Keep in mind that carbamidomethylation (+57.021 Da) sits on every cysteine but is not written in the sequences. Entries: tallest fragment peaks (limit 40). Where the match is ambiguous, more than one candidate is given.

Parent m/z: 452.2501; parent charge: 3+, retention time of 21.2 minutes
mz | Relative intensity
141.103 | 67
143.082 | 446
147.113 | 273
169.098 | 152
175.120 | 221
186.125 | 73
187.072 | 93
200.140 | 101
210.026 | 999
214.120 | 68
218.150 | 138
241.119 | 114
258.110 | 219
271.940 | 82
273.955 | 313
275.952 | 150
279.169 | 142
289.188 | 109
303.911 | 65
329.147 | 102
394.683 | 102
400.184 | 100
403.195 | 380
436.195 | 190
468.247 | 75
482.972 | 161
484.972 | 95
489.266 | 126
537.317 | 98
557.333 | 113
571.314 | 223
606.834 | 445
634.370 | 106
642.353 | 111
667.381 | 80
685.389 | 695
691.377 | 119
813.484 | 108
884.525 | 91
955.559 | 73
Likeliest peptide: AAAGEAAKPVAEAAK
Estimated confidence: confident, 99%
Formula: C58H99N17O20; Calculated monoisotopic mass: 1353.7252 Da; Precursor mass error: +2.4 ppm; Share of listed intensity explained: 51%; Cleavages seen: 11 of 14; Species: Chlamydomonas reinhardtii; Order taken from the database: G4-E5, P9-V10, A11-E12
Peak assignments:
685.389  y7
143.082  b2
606.834  y13++
147.113  y1
571.314  y12++
258.110  internal-AGE
218.150  y2
489.266  y5
642.353  y14++
289.188  y3
813.484  y8
329.147  internal-AAGE
200.140  y2-H2O
400.184  b5
187.072  internal-GE
884.525  y9
667.381  y7-H2O
468.247  internal-PVAEA
186.125  a3
955.559  y10
214.120  b3

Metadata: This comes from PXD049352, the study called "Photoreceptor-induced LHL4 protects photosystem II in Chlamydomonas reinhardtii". The biological material was derived from Chlamydomonas reinhardtii. The study examines how the LHC-like protein LHL4, induced by UV-B and blue light photoreceptor signalling in Chlamydomonas reinhardtii, protects photosystem II under light stress. Crosslinking mass spectrometry was applied to LHL4-containing blue native gel bands from thylakoids to map its interaction with monomeric photosystem II core complexes. The proteins underwent trypsin digestion. Spectra were acquired on Orbitrap Exploris 480.